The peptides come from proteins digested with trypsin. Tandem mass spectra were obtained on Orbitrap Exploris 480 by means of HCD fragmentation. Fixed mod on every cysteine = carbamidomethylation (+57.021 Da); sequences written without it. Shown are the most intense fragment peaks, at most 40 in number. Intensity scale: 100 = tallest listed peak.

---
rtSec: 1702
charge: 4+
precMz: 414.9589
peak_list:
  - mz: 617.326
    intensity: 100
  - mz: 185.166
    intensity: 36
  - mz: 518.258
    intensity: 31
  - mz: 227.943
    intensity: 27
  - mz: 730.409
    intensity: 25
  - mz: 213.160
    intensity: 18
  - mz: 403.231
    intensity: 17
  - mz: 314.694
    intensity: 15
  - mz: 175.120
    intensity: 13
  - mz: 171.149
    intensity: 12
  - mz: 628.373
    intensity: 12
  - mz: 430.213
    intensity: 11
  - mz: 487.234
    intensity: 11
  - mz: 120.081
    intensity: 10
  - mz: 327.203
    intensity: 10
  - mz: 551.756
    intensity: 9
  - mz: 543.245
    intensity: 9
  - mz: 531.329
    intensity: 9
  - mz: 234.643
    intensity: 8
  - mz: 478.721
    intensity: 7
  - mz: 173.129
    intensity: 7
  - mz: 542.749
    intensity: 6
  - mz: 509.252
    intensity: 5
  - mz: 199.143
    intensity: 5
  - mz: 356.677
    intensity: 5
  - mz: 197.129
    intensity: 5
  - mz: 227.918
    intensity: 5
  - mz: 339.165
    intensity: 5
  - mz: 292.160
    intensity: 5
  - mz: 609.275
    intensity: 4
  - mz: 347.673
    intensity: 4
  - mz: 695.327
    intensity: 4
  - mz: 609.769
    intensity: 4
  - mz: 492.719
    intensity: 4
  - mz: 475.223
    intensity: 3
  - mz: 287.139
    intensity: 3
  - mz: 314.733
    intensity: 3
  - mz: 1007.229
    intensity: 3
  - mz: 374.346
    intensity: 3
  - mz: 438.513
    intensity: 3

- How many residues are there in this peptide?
  Number of residues: 13.

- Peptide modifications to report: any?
  No modification to report.

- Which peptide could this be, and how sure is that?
  VVQLDENFEDRHR
Posterior probability: 99%

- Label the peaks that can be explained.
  {"175.12": "y1+", "234.64": "y3++", "292.16": "y4++", "356.68": "y5++", "430.21": "y6++", "287.14": "y6+++", "487.23": "y7++", "551.76": "y8++", "609.28": "y9++", "199.14": "b2+", "327.20": "b3+", "695.33": "y5-NH3+", "347.67": "y5-H2O++", "478.72": "y7-NH3++", "542.75": "y8-H2O++", "543.25": "y8-NH3++", "171.15": "a2+", "120.08": "immonium F"}